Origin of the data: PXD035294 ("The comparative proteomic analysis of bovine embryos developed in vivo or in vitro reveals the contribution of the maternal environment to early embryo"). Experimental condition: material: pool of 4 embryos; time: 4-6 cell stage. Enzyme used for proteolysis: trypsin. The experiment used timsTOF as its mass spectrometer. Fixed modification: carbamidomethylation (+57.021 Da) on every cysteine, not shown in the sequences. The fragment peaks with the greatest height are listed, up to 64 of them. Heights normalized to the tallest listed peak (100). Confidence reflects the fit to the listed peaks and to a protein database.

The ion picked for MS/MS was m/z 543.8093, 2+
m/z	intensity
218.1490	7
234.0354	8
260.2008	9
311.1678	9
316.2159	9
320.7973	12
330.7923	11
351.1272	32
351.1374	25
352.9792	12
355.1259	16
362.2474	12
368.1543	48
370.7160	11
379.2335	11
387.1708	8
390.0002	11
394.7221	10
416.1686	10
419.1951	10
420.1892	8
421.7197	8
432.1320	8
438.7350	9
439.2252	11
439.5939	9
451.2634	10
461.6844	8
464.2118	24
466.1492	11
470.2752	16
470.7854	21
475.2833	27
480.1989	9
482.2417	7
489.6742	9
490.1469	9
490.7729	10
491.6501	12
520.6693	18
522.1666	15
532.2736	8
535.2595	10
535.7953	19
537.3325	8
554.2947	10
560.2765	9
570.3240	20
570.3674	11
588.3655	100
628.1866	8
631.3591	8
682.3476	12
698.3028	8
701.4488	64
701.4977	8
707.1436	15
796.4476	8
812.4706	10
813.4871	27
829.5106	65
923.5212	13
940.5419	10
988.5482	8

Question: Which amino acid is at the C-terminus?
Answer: Lysine (K)

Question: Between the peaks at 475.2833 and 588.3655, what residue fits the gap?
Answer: That is a gap of 113.0822, so it matches leucine or isoleucine (L/I) (residue mass 113.0841).

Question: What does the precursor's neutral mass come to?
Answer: With 1.00728 as the proton mass, (m/z − 1.00728) × 2 = 1085.604 Da.

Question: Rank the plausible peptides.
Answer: EQQLLNTLK (confidence 99%)

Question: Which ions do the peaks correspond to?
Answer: 475.2833: y4; 588.3655: y5; 701.4488: y6; 829.5106: y7; 940.5419: y8-NH3; 470.2752: y8-H2O++; 368.1543: b3-H2O